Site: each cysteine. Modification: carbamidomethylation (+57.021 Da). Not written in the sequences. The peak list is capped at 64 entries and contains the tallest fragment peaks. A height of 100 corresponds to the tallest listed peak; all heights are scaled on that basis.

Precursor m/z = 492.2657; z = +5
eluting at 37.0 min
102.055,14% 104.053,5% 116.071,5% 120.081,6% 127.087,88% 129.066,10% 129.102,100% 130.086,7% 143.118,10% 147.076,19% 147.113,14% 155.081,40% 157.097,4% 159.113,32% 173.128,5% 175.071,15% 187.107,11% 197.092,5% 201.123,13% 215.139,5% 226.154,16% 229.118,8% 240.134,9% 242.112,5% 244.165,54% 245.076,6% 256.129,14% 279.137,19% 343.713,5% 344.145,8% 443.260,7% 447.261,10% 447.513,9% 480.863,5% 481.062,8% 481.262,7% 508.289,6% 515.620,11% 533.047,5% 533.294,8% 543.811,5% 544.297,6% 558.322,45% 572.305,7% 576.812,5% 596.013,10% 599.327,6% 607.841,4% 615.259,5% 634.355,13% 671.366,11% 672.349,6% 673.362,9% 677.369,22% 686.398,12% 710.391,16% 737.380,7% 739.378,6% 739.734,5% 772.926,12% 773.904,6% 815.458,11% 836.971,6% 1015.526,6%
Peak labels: 147.113 y_1; 244.165 y_2; 558.322 y_6; 343.713 y_7 2+; 815.458 y_8; 508.289 y_10 2+; 543.811 y_11 2+; 607.841 y_12 2+; 673.362 y_13 2+; 772.926 y_15 2+; 515.620 y_15 3+; 836.971 y_16 2+; 596.013 y_17 3+; 634.355 y_18 3+; 677.369 y_19 3+; 710.391 y_20 3+; 480.863 y_23 5+; 155.081 b_2; 242.112 b_3; 129.102 y_1-H2O; 130.086 y_1-NH3; 226.154 y_2-H2O; 599.327 y_12-NH3 2+; 127.087 a_2; 147.076 int(SS-CO); 159.113 int(SV-CO); 173.128 int(SI-CO); 175.071 int(SS); 187.107 int(SV); 201.123 int(SI); 229.118 int(VE); 245.076 int(ED); 344.145 int(VED); 615.259 int(PSSVED); 102.055 imm E; 104.053 imm M; 481.062 y_23 5+ M+1; 481.262 y_23 5+ M+2
Proposed sequence: GPSSVEDIKAKMQASIEKGGSLPK
Posterior probability: 99%
Error: -1.0 ppm
Explained intensity: 77%
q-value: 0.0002
Protein: Nucleophosmin (NPM1, P06748)
Residues: 240-263
Species: Homo sapiens
Measured neutral mass: 2456.292 Da
Stretches of unproven order: A10-K11, S15-I16, G19-L22

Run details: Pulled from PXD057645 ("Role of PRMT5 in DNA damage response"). organism=Homo sapiens. The digestion used trypsin. Fragmentation: HCD; instrument: Orbitrap Exploris 240.